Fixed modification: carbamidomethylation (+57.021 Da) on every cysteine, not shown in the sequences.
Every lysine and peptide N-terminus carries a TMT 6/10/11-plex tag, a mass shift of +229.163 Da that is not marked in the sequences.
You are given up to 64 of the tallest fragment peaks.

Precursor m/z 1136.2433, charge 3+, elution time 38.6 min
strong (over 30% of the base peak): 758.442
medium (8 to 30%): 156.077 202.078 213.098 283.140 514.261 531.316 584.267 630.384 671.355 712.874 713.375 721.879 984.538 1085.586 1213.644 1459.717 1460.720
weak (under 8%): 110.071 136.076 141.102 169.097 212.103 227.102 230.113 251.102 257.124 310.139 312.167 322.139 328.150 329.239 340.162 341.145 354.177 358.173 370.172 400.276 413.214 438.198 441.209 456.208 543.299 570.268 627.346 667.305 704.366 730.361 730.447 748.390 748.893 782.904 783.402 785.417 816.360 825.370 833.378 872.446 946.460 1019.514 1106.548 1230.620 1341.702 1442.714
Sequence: VAMVQPETQQTAAYAIP(+15.99)ANASFSSAITTVGH, 99%
Calculated monoisotopic mass: 3405.7078 Da | Share of listed intensity explained: 62% | Source protein: T9SS type A sorting domain-containing protein (EU348_08870, A0A411DLN1) | Residues: 257-287 | Specificity: one end was not made by the enzyme | Stretches of unproven order: P6-E7, T11-A20, S24-A25
Peak annotations: imm. H (110.071), imm. Y (136.076), y1 (156.077), internal TQ-H2O (212.103), y2 (213.098), internal PE (227.102), internal TQ (230.113), internal QQ (257.124), internal PET-H2O (310.139), y3 (312.167), internal SFS (322.139), internal PET (328.150), b1 (329.239), internal TQQ-H2O (340.162), internal TQQ (358.173), internal P(+15.99)ANA (370.172), b2 (400.276), y4 (413.214), internal QPET (456.208), y5 (514.261), b3 (531.316), internal PETQQ (584.267), y6 (627.346), b4 (630.384), a5 (730.447), b5 (758.442), y8 (785.417), y9 (872.446), b7 (984.538), y10 (1019.514), b8 (1085.586), y11 (1106.548), b9 (1213.644), b10 (1341.702)

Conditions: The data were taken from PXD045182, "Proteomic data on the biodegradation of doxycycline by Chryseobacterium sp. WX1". The sample was prepared from Chryseobacterium sp. P567. Sample details: strain: WX1; material: cells; time: 24 h; medium: doxycycline degradation medium. Proteolysis: trypsin. Instrument: Orbitrap Exploris 480; fragmentation: HCD.